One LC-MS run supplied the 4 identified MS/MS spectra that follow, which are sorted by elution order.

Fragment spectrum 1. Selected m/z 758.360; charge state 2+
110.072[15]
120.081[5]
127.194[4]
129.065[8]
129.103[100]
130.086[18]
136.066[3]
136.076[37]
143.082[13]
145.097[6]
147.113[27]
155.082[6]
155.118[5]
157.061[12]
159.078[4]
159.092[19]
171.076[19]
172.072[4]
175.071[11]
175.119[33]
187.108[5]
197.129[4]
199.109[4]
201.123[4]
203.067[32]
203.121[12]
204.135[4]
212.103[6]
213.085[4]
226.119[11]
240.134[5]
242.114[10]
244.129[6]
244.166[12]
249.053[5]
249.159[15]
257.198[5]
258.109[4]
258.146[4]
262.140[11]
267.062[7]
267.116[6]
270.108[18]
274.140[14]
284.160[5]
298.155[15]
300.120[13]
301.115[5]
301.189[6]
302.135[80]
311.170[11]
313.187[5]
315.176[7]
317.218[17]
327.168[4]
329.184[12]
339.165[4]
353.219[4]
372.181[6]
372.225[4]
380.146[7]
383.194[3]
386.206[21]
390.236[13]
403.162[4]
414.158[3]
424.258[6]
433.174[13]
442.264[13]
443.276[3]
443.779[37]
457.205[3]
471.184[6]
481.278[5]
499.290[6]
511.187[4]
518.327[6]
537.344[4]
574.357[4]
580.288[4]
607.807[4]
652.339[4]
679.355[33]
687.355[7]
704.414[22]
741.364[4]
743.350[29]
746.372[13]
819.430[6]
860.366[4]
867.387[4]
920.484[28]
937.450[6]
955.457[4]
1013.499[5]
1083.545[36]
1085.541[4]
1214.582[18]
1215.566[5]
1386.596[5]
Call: SDVMYTDWKKDK 0.99
Neutral mass: 1514.705 Da
Matched peaks:
mz,ion
129.10,y1-H2O
130.09,y1-NH3
136.08,imm Y
147.11,y1
159.09,imm W
175.07,a2
203.07,b2
244.13,y2-H2O
262.14,y2
274.14,a3
302.14,b3
372.23,y3-H2O
380.15,internal YTD
390.24,y3
403.16,internal TDW
433.17,b4
443.28,internal WKK
511.19,internal MYTD
518.33,y4
704.41,y5
819.43,y6
920.48,y7
1083.55,y8
1214.58,y9

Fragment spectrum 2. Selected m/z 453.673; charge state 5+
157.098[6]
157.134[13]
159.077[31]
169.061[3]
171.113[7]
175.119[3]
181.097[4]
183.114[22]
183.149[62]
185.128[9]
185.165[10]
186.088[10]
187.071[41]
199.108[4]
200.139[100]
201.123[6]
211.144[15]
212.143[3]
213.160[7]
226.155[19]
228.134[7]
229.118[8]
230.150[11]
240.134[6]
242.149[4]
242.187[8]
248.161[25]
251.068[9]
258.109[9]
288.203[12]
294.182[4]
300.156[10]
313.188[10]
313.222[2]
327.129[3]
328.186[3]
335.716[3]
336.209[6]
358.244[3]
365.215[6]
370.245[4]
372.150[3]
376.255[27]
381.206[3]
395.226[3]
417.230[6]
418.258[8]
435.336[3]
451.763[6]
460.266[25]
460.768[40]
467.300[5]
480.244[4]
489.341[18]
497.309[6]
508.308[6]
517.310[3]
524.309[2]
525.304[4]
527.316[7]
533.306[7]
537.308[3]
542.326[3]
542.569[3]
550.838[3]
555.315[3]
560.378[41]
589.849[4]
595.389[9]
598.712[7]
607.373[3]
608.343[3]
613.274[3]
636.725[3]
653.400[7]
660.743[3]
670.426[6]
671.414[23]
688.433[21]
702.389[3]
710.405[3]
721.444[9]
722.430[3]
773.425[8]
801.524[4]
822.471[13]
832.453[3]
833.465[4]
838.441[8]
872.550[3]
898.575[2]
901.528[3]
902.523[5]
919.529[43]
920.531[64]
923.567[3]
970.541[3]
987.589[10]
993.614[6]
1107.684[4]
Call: VGEANPKLQKVLDALQAIKTK 0.99
Neutral mass: 2263.329 Da
Matched peaks:
mz,ion
157.10,b2
230.15,y6+++
248.16,y2
258.11,internal GEA
300.16,internal LDA
313.19,internal ALQ
313.22,internal AIK
328.19,internal VLD
335.72,y6-H2O++
336.21,y6-NH3++
358.24,y3-H2O
370.25,internal KLQ
372.15,internal GEAN
376.26,y3
467.30,internal PKLQ
489.34,y4
524.31,b10-H2O++
533.31,b10++
542.33,y10-NH3++
550.84,y10++
560.38,y5
595.39,internal PKLQK
598.71,y16+++
636.73,y17+++
670.43,y6-H2O
671.41,y6-NH3
688.43,y6
722.43,y20+++
801.52,y7
872.55,y8
987.59,y9

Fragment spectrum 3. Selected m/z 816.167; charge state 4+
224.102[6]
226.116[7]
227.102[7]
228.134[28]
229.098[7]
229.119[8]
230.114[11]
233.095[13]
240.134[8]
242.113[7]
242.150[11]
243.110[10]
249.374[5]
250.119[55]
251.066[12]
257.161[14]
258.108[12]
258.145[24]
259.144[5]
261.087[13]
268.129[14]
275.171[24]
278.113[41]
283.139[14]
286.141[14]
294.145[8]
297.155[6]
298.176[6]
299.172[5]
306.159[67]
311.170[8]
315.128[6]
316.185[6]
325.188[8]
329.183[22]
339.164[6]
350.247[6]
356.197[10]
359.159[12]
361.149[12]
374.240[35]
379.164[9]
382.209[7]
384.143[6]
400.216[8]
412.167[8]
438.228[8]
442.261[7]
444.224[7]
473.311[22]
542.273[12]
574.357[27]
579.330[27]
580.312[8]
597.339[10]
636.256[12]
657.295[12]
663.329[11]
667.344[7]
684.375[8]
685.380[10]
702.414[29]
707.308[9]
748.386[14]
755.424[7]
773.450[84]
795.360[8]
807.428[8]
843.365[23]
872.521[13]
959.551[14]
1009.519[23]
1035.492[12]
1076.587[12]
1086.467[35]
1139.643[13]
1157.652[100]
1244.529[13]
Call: NYTQEASLGALQNLTAGSGPMPTSVAQTVVQK 0.90
Neutral mass: 3260.639 Da
Matched peaks:
mz,ion
224.10,internal SGP-H2O
228.13,internal NL
229.10,internal PM
230.11,internal TQ
242.11,internal SGP
242.15,internal LQ
243.11,internal QN
250.12,a2
257.16,y2-H2O
258.11,internal QE
258.15,y2-NH3
261.09,b2-NH3
268.13,internal PTS-H2O
275.17,y2
278.11,b2
286.14,internal PTS
299.17,internal VAQ
311.17,internal NLT-H2O
329.18,internal NLT
359.16,internal TQE
361.15,b3-H2O
374.24,y3
379.16,b3
400.22,internal NLTA
473.31,y4
574.36,y5
579.33,y11++
636.26,b5
684.38,y13-H2O++
685.38,y6-NH3
702.41,y6
707.31,b6
773.45,y7
872.52,y8
959.55,y9
1139.64,y11-H2O
1157.65,y11

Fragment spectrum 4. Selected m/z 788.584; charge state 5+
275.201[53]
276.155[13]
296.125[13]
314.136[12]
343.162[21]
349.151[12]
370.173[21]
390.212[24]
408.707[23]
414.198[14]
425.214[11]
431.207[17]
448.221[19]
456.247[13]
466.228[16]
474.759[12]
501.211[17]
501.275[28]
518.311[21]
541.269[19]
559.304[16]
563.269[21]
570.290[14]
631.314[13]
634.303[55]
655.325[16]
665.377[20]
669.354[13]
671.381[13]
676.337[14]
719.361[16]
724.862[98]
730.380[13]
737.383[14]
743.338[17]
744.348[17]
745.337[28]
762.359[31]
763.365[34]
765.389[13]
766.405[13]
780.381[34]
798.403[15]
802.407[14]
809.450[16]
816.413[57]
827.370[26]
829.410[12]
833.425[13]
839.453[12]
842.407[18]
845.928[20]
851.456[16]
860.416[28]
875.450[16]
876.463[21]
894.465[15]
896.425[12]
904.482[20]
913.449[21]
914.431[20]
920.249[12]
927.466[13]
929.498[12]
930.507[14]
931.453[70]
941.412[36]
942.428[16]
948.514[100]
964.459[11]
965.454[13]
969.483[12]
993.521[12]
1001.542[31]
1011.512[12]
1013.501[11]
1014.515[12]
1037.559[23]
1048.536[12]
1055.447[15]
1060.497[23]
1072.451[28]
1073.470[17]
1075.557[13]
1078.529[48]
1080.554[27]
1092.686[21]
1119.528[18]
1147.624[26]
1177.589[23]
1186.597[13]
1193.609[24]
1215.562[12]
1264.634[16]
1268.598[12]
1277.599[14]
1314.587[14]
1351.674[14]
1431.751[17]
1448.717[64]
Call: IGYNPDTVAFVPISGWNGDNMLEPSANMPWFKGWK 0.90
Neutral mass: 3937.884 Da
Matched peaks:
mz,ion
296.13,internal PDT-H2O
314.14,internal PDT
370.17,internal PSAN
390.21,y3
431.21,internal PWF
448.22,b4
474.76,y7++
501.21,internal PSANM
501.28,y4-NH3
518.31,y4
559.30,internal PWFK
631.31,internal PDTVAF
655.33,internal PISGWN
665.38,y5
676.34,y11++
724.86,y12++
743.34,b7-H2O
780.38,y13-H2O++
802.41,internal PWFKGW
842.41,b8-H2O
845.93,y14++
851.46,y6
860.42,b8
913.45,b9-H2O
914.43,b9-NH3
931.45,b9
948.51,y7
1060.50,b10-H2O
1078.53,b10
1177.59,b11
1193.61,y9
1264.63,y10
1351.67,y11
1448.72,y12

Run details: Sample organism: Homo sapiens. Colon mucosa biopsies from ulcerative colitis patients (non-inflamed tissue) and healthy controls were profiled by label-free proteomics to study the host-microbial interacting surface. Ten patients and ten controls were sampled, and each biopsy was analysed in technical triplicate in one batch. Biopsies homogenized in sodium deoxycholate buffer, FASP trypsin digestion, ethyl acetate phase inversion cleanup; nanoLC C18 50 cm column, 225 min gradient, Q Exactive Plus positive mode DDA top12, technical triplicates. The sample: material: colon mucosa biopsy (sigmoid); clinical group: ulcerative colitis (non-inflamed tissue); method: nanoLC C18, Q Exactive Plus, positive DDA, label-free. Proteins were subjected to digestion with trypsin. Fragmented using HCD.